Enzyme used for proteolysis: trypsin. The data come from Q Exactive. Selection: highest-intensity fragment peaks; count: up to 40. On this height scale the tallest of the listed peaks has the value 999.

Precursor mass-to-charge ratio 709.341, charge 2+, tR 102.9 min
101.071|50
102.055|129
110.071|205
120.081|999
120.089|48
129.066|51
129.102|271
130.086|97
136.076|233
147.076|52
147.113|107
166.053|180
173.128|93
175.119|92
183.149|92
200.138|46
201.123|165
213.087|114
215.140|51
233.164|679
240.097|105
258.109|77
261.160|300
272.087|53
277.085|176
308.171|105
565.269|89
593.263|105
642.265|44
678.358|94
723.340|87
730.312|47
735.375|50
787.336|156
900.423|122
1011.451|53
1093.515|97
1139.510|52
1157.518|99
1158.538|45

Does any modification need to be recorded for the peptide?
Yes, modified as follows: oxidation on M12.

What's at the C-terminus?
Residue: methionine (M).

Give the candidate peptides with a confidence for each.
FLEQLGHLGQEM[Oxidation]
Probability correct: 0.99
Other possibilities: -

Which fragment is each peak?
[(120.081, "imm F"), (233.164, "a2"), (261.160, "b2"), (110.071, "imm H"), (166.053, "y1"), (277.085, "y2-H2O"), (787.336, "y7"), (102.055, "imm E"), (900.423, "y8"), (240.097, "internal-EQ-H2O"), (593.263, "y5"), (308.171, "internal-LGH"), (1157.518, "y10"), (723.340, "y7-CH4SO"), (258.109, "internal-EQ"), (1011.451, "y9-NH3"), (1139.510, "y10-H2O"), (101.071, "imm Q"), (730.312, "y6")]

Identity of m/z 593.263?
m/z: 593.263 | Ion: y5 | Description: the last 5 residues (LGQEM), charge 1+